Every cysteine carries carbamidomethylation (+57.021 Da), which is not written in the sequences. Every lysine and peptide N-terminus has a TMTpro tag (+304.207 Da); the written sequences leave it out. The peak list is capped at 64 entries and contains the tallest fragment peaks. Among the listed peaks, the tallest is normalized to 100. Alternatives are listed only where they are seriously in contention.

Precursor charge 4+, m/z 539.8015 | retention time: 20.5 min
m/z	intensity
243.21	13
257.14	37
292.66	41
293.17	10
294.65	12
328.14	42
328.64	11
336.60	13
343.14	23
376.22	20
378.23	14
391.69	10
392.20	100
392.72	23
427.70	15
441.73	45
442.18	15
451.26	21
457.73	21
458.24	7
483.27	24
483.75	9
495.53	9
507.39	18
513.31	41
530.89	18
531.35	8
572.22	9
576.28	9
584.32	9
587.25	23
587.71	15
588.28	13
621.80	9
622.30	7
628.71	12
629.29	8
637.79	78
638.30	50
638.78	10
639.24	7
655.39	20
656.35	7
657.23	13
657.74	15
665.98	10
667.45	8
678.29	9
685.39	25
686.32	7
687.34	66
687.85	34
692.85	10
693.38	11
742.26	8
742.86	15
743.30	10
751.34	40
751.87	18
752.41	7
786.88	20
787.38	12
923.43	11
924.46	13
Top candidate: AHAAQVTCVAASPHK
Match probability: 99%
Modified residues: only the fixed ones | Chemical formula: C81[13C]14H156N24[15N]4O26S | Calculated monoisotopic mass: 2155.1817 Da | Error: -2.2 ppm | Share of listed intensity explained: 62% | Backbone bonds with an ion: 14 of 14 | Protein's organism: Homo sapiens | Measured neutral mass: 2155.177 Da
Peak annotations: 451.26 = y1, 294.65 = y2²⁺, 685.39 = y3, 343.14 = y3²⁺, 457.73 = y6²⁺, 507.39 = y7²⁺, 587.25 = y8²⁺, 637.79 = y9²⁺, 687.34 = y10²⁺, 751.34 = y11²⁺, 786.88 = y12²⁺, 376.22 = b1, 513.31 = b2, 257.14 = b2²⁺, 584.32 = b3, 292.66 = b3²⁺, 655.39 = b4, 328.14 = b4²⁺, 441.73 = b6²⁺, 572.22 = b8²⁺, 621.80 = b9²⁺, 657.23 = b10²⁺, 692.85 = b11²⁺, 742.26 = y11-H2O²⁺, 483.27 = b7-H2O²⁺, 392.20 = b5²⁺ or y8³⁺, 656.35 = b4 M+1, 686.32 = y3 M+1

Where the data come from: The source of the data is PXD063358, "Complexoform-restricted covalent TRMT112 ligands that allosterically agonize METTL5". In terms of species, the sample is from Homo sapiens. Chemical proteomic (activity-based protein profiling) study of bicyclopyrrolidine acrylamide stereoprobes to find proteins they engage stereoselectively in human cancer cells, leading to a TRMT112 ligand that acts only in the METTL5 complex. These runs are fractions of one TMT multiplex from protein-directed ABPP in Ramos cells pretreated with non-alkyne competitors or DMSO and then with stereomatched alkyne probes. Proteins were cut into peptides with trypsin. Ion dissociation was performed by CID. Fragment tolerance: 0.5 m/z.